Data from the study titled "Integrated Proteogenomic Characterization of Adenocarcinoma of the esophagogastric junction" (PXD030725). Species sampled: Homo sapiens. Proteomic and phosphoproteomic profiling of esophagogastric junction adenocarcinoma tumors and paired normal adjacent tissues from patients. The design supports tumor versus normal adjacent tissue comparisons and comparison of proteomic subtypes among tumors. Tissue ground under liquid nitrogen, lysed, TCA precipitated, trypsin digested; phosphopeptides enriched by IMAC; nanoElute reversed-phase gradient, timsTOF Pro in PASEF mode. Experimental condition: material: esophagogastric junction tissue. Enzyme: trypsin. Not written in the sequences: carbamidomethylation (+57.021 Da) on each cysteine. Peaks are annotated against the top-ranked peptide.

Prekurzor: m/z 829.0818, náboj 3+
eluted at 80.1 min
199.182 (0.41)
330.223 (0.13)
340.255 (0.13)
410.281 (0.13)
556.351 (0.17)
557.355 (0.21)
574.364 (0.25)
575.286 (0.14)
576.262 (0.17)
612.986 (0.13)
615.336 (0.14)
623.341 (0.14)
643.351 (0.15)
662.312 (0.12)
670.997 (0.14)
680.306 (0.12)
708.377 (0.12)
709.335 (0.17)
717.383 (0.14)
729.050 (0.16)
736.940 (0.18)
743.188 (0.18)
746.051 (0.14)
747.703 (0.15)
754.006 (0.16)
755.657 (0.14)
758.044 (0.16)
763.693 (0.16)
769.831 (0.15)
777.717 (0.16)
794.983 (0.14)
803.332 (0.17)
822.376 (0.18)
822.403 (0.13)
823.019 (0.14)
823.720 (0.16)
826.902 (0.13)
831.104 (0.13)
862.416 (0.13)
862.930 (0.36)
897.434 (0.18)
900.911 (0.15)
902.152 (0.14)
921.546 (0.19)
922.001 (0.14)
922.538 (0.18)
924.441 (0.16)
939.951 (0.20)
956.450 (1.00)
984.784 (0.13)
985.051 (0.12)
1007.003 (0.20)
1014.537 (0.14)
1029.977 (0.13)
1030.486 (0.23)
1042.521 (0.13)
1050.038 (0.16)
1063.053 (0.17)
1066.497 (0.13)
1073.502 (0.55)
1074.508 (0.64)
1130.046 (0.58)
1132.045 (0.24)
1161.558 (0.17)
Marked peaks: no assignments
Peptide: none found
Observed mass: 2484.224 Da